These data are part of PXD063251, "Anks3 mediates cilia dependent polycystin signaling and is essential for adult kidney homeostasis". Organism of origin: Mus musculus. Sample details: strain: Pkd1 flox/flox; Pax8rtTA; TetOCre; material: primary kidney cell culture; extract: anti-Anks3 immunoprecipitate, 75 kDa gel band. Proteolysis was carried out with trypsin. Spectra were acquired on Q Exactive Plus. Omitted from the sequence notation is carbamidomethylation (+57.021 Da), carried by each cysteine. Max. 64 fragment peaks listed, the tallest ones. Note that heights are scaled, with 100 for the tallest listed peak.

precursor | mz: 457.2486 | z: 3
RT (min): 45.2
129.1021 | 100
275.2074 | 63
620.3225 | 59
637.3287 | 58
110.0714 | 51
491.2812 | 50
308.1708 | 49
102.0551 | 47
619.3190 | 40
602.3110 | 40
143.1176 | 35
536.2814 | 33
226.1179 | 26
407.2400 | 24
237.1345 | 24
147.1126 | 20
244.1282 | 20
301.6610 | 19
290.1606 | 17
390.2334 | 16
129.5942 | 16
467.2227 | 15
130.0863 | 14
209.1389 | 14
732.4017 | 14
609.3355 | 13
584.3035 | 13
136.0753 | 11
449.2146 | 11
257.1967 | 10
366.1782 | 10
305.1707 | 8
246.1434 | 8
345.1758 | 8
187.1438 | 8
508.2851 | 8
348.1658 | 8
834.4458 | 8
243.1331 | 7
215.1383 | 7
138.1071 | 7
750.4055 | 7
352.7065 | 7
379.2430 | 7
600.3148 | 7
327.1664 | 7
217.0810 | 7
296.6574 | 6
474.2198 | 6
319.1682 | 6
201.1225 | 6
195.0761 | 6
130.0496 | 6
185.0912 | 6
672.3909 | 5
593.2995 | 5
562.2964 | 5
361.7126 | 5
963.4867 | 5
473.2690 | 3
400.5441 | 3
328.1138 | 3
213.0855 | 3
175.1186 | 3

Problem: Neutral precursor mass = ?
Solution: With 1.00728 as the proton mass, (m/z − 1.00728) × 3 = 1368.724 Da.

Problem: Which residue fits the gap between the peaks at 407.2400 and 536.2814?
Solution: Gap: 129.0414 | Match: glutamate (E) | Residue mass: 129.0426

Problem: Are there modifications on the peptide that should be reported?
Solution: No, none to report.

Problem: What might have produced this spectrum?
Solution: GIHVETLETDKK
Posterior probability: 0.99

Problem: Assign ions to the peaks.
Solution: 147.1126 -> y1 +K, 275.2074 -> y2 +K, 138.1071 -> y2(2+), 390.2334 -> y3 +D, 491.2812 -> y4 +T, 246.1434 -> y4(2+), 620.3225 -> y5 +E, 600.3148 -> y10(2+), 400.5441 -> y10(3+), 308.1708 -> b3 +GIH, 407.2400 -> b4 +V, 536.2814 -> b5 +E, 637.3287 -> b6 +T, 319.1682 -> b6(2+), 750.4055 -> b7 +L, 129.1021 -> y1-H2O, 130.0863 -> y1-NH3, 257.1967 -> y2-H2O, 129.5942 -> y2-NH3(2+), 473.2690 -> y4-H2O, 602.3110 -> y5-H2O, 301.6610 -> y5-H2O(2+), 290.1606 -> b3-H2O, 619.3190 -> b6-H2O, 732.4017 -> b7-H2O, 143.1176 -> a2, 379.2430 -> a4, 508.2851 -> a5, 609.3355 -> a6, 187.1438 -> int. TL-CO, 209.1389 -> int. HV-CO, 215.1383 -> int. TL, 217.0810 -> int. TD, 237.1345 -> int. HV, 243.1331 -> int. LE, 244.1282 -> int. DK, 327.1664 -> int. TDK-H2O, 345.1758 -> int. TDK, 348.1658 -> int. HVE-H2O, 366.1782 -> int. HVE, 467.2227 -> int. HVET, 474.2198 -> int. ETDK, 102.0551 -> imm. E, 110.0714 -> imm. H